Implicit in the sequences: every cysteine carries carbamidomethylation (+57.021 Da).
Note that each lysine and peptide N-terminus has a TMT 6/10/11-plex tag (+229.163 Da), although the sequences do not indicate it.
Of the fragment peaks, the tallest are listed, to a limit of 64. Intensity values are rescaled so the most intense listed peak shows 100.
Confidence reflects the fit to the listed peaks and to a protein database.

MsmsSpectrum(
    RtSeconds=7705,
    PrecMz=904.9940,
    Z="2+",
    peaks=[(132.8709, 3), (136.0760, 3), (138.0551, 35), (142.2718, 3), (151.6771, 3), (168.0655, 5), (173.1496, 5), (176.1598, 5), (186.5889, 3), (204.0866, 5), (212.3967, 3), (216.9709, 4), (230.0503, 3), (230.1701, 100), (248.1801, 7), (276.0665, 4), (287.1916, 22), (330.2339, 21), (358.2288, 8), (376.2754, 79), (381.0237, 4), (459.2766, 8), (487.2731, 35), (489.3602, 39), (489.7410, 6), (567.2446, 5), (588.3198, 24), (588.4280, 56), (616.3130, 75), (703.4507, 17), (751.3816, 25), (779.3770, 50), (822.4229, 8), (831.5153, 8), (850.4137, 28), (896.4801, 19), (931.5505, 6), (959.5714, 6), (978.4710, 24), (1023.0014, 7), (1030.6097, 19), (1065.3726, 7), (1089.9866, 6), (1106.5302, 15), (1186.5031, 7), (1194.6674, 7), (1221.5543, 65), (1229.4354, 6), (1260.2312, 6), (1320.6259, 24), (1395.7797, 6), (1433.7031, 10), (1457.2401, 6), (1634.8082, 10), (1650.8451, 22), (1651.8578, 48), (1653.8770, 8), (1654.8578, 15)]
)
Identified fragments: y(1) +K 376.2754, y(2) +L 489.3602, y(3) +V 588.4280, y(4) +D 703.4507, y(5) +Q 831.5153, y(6) +Q 959.5714, y(7) +A 1030.6097, b(1) +G 287.1916, b(2) +A 358.2288, b(3) +E 487.2731, b(4) +E 616.3130, b(5) +Y 779.3770, b(6) +A 850.4137, b(7) +Q 978.4710, b(8) +Q 1106.5302, b(9) +D 1221.5543, b(10) +V 1320.6259, b(11) +L 1433.7031, a(2) 330.2339, a(3) 459.2766, a(4) 588.3198, a(5) 751.3816, a(6) 822.4229, p-NH3 2+ 896.4801, imm(Y) 136.0760, tag ion 230.1701
Peptide candidates:
- GAEEYAQQDVLK: 0.99
Modified residues: only the fixed ones; Elemental formula: C74[13C]8H131N17[15N]2O26; Calculated monoisotopic mass: 1807.9722 Da; Error: +0.7 ppm; Backbone bonds with an ion: 11 of 11; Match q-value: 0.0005; Protein: 2',3'-cyclic-nucleotide 3'-phosphodiesterase (CNP, P09543); Location: 264-275; Precursor neutral mass: 1807.973 Da; Termini: one end was not made by the enzyme; Stretches of unproven order: none

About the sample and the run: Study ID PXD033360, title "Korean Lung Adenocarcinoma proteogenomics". The sample originates from Homo sapiens. Sample conditions: material: lung tissue; clinical group: never-smoker lung adenocarcinoma without EGFR or ALK alteration; extract: tryptic peptides, high-pH reversed-phase fraction, global proteome; fraction: 20. Digest: trypsin. The spectra come from Q Exactive, and fragmentation was by HCD.